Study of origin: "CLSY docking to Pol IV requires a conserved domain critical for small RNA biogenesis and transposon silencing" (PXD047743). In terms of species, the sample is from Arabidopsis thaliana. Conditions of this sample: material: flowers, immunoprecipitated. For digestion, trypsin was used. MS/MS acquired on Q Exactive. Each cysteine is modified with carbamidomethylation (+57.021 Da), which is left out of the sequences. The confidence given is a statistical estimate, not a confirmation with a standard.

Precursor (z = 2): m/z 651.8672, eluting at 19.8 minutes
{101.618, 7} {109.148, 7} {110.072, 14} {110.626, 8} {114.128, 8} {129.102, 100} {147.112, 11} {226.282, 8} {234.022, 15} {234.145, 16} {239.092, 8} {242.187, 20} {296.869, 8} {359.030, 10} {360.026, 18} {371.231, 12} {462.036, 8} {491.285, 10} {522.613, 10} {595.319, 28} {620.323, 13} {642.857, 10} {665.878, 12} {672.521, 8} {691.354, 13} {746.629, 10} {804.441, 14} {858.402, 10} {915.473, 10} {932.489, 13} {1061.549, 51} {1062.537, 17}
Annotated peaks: [(129.102, "y1-18"), (1061.549, "y9"), (595.319, "y10^2"), (242.187, "b2"), (234.145, "y2"), (804.441, "y7"), (620.323, "y5"), (932.489, "y8"), (691.354, "y6"), (371.231, "b3"), (147.112, "y1"), (915.473, "y8-17"), (642.857, "parent-18^2"), (491.285, "y4")]
First choice: LKEQLAEKESK 99%
PTMs: none; Chemical formula: C56H99N15O20; Calculated mass: 1301.7191 Da; Cleavages seen: 9 of 10; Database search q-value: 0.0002; Residues whose order the peaks leave open: K8-E9